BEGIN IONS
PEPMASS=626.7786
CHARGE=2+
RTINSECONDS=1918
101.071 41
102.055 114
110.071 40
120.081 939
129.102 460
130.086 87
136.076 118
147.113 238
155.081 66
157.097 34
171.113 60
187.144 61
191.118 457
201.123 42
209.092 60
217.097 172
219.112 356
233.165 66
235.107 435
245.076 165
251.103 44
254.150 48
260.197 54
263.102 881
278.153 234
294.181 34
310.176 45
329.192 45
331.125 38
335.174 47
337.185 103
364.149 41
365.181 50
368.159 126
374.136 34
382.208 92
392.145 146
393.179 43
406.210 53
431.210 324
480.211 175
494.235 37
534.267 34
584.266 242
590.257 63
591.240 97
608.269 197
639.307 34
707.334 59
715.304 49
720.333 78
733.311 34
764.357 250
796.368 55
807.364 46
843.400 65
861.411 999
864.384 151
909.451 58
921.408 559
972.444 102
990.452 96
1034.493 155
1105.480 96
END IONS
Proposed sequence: FDEPGVQSDMK (firm)
Formula: C53H81N13O20S
Calculated mass: 1251.5442 Da
Precursor mass error: -1.2 ppm
Bonds covered: 10 of 10
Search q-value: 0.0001
Measured neutral mass: 1251.543 Da
Order taken from the database: none
Explained peaks: 101.07 [Imm-Q], 102.06 [Imm-E], 120.08 [Imm-F], 129.10 [y1-H2O], 130.09 [y1-NH3], 147.11 [y1], 155.08 [internal PG], 157.10 [internal GV], 235.11 [a2], 245.08 [internal DE], 254.15 [internal PGV], 263.10 [b2], 278.15 [y2], 331.13 [internal QSD], 364.15 [a3], 374.14 [b3-H2O], 382.21 [internal PGVQ], 392.15 [b3], 393.18 [y3], 431.21 [y8++], 480.21 [y4], 584.27 [internal PGVQSD], 590.26 [y5-H2O], 591.24 [y5-NH3], 608.27 [y5], 707.33 [y6], 764.36 [y7], 843.40 [y8-H2O], 861.41 [y8], 972.44 [y9-H2O], 990.45 [y9], 1105.48 [y10]

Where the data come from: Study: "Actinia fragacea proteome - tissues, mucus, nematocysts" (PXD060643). The sample material stems from Actinia fragacea. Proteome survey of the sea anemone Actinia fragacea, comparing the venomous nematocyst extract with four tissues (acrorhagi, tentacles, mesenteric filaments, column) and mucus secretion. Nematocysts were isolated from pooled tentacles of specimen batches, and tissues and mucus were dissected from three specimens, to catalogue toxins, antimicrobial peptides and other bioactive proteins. Experimental condition: material: nematocysts; extract: SDT buffer protein extract, trypsin digest. The protein sample was treated with trypsin for digestion. The data come from Q Exactive HF.